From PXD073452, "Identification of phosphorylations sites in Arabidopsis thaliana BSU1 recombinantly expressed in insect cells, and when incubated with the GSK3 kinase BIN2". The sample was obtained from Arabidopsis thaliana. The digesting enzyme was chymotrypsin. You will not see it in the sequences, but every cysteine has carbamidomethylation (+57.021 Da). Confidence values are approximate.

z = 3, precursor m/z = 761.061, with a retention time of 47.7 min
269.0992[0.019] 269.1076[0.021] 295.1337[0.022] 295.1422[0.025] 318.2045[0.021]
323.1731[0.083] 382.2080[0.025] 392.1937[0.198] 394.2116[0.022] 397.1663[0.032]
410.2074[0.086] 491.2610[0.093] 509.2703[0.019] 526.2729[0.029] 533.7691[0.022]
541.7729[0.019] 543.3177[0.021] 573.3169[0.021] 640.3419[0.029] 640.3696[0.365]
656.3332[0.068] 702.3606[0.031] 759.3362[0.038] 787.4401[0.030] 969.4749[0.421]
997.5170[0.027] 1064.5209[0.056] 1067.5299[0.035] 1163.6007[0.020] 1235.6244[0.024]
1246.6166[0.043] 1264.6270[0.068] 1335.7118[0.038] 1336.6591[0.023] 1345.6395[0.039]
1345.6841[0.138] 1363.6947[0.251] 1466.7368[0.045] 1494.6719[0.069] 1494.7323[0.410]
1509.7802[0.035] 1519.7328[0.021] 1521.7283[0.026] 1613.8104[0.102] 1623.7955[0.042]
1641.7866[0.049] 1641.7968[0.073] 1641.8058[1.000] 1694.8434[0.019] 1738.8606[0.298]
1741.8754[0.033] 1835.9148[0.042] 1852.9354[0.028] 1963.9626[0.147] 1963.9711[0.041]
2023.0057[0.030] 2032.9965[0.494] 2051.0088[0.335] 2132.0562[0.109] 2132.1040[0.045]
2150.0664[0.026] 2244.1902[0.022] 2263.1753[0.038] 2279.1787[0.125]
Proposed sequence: MHQPHQPLPPTVMFPPQSVL [0.99]
Modified residues: none
Elemental formula: C105H161N27O26S2
Calculated mass: 2280.1548 Da
Share of listed intensity explained: 77%
Backbone bonds with an ion: 14 of 19
Organism: Bos taurus
Precursor neutral mass: 2280.161 Da
Peak labels: y3+ 318.20, y5+ 543.32, y6+ 640.37, y7+ 787.44, b2+ 269.11, b3+ 397.17, b6+ 759.34, b8+ 969.47, b9++ 533.77, b11+ 1264.63, b12+ 1363.69, b13+ 1494.73, b14+ 1641.81, b15+ 1738.86, b16+ 1835.91, b17+ 1963.97, b18+ 2051.01, b19+ 2150.07, y19-H2O+ 2132.10, b11-H2O+ 1246.62, b12-H2O+ 1345.68, b14-H2O+ 1623.80, b18-H2O+ 2033.00, b19-H2O+ 2132.06, a12+ 1335.71, a13+ 1466.74, a14+ 1613.81, a18+ 2023.01, internal PPQ 323.17, internal PPQS 410.21, internal PPQSV 509.27, internal PPTVM 526.27, internal PHQPL 573.32